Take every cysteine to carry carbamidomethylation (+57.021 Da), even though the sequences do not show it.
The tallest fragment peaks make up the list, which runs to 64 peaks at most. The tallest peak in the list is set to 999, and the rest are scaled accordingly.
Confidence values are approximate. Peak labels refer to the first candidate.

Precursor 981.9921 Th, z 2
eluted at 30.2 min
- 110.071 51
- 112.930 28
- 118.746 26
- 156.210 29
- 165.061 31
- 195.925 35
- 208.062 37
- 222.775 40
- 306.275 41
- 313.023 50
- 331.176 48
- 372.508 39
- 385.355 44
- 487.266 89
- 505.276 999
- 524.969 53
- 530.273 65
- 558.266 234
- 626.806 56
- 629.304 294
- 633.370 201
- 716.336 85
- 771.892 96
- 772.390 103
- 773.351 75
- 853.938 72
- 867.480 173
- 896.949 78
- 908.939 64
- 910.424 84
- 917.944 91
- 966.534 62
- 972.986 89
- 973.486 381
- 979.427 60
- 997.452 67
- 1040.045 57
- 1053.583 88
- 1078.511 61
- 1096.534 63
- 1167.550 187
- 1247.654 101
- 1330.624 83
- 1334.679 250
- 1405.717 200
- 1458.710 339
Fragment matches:
m/z 505.276: y5+
m/z 633.370: y6+ +K
m/z 867.480: y8+ +AY
m/z 966.534: y9+ +V
m/z 1053.583: y10+ +S
m/z 1247.654: y12+ +GH
m/z 1334.679: y13+ +S
m/z 1405.717: y14+ +A
m/z 771.892: y15++ +H
m/z 896.949: y17++ +SY
m/z 558.266: b5+
m/z 629.304: b6+ +A
m/z 716.336: b7+ +S
m/z 773.351: b8+ +G
m/z 910.424: b9+ +H
m/z 997.452: b10+ +S
m/z 1167.550: b12+ +VA
m/z 1330.624: b13+ +Y
m/z 1458.710: b14+ +K
m/z 908.939: b18++
m/z 979.427: b10-H2O+
m/z 1078.511: b11-H2O+
m/z 530.273: a5+
m/z 972.986: p-H2O++
m/z 973.486: p-NH3++
m/z 110.071: imm(H)
m/z 772.390: y15++ M+1
Hits:
#1 AVSYHASGHSVAYKPGGFK [99%]
Precursor mass error: -2.6 ppm
Bonds covered: 13 of 18
Protein: Claudin-18 (CLDN18, P56856)
Residues: 208-226
Residues the ladder does not order: A1-V2, S3-Y4, P15-F18

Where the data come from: Sample from Homo sapiens. The proteins underwent trypsin digestion. The experiment used HCD for fragmentation.